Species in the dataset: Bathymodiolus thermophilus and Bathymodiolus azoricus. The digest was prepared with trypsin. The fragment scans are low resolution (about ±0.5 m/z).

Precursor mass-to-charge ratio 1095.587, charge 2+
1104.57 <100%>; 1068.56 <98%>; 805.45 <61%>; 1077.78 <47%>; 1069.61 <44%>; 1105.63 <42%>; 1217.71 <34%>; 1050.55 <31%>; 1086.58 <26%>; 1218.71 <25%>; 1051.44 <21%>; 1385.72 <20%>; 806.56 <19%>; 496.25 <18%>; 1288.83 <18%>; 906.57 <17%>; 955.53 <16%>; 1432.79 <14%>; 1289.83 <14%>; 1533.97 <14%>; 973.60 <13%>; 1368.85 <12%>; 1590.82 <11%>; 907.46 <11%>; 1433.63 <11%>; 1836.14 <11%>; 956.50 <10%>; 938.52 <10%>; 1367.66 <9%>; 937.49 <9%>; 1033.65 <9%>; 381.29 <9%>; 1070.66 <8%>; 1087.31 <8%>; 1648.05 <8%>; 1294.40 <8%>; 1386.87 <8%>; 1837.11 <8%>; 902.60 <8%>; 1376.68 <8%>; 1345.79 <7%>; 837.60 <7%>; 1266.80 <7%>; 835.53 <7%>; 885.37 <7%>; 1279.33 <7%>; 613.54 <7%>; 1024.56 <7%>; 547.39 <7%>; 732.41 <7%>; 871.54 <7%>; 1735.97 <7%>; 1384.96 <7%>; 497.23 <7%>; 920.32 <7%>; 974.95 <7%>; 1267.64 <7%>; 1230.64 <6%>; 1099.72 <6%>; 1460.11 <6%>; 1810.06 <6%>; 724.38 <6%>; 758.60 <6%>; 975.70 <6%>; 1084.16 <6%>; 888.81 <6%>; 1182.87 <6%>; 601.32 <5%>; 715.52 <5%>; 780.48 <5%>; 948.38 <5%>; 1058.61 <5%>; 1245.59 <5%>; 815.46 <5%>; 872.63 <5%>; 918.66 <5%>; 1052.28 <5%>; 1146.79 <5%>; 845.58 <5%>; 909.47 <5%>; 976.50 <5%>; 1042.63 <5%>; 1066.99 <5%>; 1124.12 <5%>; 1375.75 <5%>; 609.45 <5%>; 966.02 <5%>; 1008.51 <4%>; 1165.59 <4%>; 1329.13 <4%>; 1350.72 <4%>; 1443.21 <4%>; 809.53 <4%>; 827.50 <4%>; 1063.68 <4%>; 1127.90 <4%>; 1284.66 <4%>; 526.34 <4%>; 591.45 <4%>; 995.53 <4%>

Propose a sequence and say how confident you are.
QIITSGGTGSALPTTPVIDFSK (near certain)

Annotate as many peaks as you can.
381.29 y3 | 496.25 y4 | 805.45 y7 | 906.57 y8 | 1104.57 y10 | 1217.71 y11 | 1288.83 y12 | 1375.75 y13 | 1432.79 y14 | 1533.97 y15 | 1590.82 y16 | 1648.05 y17 | 1836.14 y19 | 918.66 y19(2+) | 815.46 b9 | 902.60 b10 | 973.60 b11 | 1284.66 b14 | 1385.72 b15 | 1810.06 b19 | 526.34 b5-NH3 | 885.37 b10-NH3 | 955.53 b11-H2O | 1068.56 b12-H2O | 1165.59 b13-H2O | 1266.80 b14-H2O | 1367.66 b15-H2O | 1058.61 a12 | 497.23 y4+i | 806.56 y7+i | 907.46 y8+i | 1069.61 b12-H2O+i | 1105.63 y10+i | 1218.71 y11+i | 1289.83 y12+i | 1386.87 b15+i | 1433.63 y14+i | 1837.11 y19+i